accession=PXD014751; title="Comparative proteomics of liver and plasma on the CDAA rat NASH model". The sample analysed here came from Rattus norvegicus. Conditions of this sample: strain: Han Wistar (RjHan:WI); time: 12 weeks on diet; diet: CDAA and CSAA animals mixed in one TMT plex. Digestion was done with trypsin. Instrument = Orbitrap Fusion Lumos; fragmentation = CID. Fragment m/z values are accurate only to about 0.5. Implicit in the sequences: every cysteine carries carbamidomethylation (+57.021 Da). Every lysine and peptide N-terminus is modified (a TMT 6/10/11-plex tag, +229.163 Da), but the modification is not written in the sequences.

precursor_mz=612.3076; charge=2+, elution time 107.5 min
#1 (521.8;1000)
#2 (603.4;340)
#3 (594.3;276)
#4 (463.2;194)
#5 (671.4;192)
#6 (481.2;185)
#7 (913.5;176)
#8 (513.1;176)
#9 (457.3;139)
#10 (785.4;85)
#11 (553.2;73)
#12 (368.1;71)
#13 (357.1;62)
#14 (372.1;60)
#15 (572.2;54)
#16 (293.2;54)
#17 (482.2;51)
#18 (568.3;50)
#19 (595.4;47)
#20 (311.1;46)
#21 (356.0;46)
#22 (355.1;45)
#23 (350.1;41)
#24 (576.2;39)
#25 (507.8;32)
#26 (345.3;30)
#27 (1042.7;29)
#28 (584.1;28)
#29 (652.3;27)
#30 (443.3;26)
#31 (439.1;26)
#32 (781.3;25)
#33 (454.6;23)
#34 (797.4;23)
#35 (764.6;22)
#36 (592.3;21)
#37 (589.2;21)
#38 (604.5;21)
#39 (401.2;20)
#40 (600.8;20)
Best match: AAAEVNQEY
How sure: 99%
Elemental formula: C50[13C]4H83N12[15N]O19
Calculated monoisotopic mass: 1222.6033 Da
Precursor error: -2.1 ppm
Cleavage: one end was not made by the enzyme
Residues the ladder does not order: A1-A2, E8-Y9
Peak annotations: 603.4 = precursor-H2O++, 671.4 = b5, 913.5 = b7, 785.4 = b6, 553.2 = y4, 372.1 = b2, 572.2 = b4, 293.2 = y2-H2O, 311.1 = y2, 652.3 = y5, 443.3 = b3, 439.1 = y3, 781.3 = y6